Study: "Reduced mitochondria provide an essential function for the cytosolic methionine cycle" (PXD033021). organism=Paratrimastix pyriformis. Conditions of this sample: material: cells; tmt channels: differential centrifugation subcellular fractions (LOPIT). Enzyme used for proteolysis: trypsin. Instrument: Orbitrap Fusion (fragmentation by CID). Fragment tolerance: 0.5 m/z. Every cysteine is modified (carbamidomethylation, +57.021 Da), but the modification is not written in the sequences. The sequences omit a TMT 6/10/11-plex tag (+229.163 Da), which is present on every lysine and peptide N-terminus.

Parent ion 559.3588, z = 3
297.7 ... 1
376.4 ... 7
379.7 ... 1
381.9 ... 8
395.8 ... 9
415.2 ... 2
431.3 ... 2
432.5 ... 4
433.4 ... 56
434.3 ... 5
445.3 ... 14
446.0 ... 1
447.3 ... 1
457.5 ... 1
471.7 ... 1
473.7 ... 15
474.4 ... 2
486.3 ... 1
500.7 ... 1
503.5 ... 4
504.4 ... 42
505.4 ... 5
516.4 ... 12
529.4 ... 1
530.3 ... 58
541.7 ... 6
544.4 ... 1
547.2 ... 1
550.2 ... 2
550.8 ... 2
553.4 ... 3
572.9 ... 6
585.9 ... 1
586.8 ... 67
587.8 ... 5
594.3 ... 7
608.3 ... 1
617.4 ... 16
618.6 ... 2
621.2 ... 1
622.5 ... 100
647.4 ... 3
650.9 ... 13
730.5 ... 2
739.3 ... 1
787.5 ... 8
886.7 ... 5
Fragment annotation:
376.4 y1 +K
433.4 y2 +G
504.4 y3 +A
617.4 y4 +L
730.5 y5 +L
787.5 y6 +G
886.7 y7 +V
594.3 b3 +NLH
395.8 b5^2 +PV
473.7 b7^2 +VG
530.3 b8^2 +L
586.8 b9^2 +L
622.5 b10^2 +A
650.9 b11^2 +G
445.3 b6^2 or y11^3
553.4 precursor-H2O^3
434.3 y2 iso1
505.4 y3 iso1
618.6 y4 iso1
Candidate: NLHPVVGLLAGK
Estimated probability: 99%
Mods: only the fixed ones
Theoretical neutral mass: 1675.0551 Da
Precursor error: -0.3 ppm
Share of listed intensity explained: 85%
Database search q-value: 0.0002
Protein: Nucleolar RNA-associated family protein (PAPYR_12486, A0ABQ8U1U5)
Location: 1373-1384
Organism: Paratrimastix pyriformis
Precursor neutral mass: 1675.055 Da
Order not shown by the fragments: N1-H3, P4-V5